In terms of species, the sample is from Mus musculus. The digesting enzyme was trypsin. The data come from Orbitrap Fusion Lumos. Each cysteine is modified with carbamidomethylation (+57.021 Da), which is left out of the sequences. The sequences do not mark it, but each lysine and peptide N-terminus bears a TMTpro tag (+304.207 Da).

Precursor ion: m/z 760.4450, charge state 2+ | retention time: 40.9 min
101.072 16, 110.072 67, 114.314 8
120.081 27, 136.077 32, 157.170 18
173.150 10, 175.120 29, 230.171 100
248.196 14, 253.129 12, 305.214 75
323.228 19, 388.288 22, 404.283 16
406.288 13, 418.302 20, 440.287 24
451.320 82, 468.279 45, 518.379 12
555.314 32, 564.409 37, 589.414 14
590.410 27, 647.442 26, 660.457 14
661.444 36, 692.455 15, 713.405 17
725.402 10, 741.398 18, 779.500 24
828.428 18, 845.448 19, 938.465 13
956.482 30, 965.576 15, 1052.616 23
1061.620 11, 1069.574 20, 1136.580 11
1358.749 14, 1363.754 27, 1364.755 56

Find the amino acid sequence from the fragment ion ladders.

A precursor at m/z 760.4450 with charge 2+ means a neutral mass of 1518.875 Da.

Beginning at water plus a proton (19.018), read the y ions from the C-terminus:
y1 451.320: +432.302 = K(+304.21)
y2 564.409: +113.089 = L/I
y3 692.455: +128.046 = Q
y4 779.500: +87.045 = S
y5 965.576: +186.076 = W
y6 1052.616: +87.040 = S
Remainder from the last y ion to MH+: 467.27 = Y with the terminal +304.21

b ions: N-terminus first, starting mass one proton (1.007):
b1 468.279: +467.272 = Y with the terminal +304.21
b2 555.314: +87.035 = S
b3 741.398: +186.084 = W
b4 828.428: +87.030 = S
b5 956.482: +128.054 = Q
b6 1069.574: +113.092 = L/I
Gap between the last b ion and the whole peptide (MH+, less water): 432.30 = K(+304.21)

Peptide match YSWSQLK; calc. mass 1518.869 Da. Caveat: nothing in these steps tells L from I.

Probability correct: 0.99
What each peak is: 101.072 immonium Q | 136.077 immonium Y | 305.214 cleaved tag | 440.287 a1 | 451.320 y1 | 468.279 b1 | 555.314 b2 | 564.409 y2 | 692.455 y3 | 713.405 a3 | 741.398 b3 | 779.500 y4 | 828.428 b4 | 938.465 b5-H2O | 956.482 b5 | 965.576 y5 | 1052.616 y6 | 1069.574 b6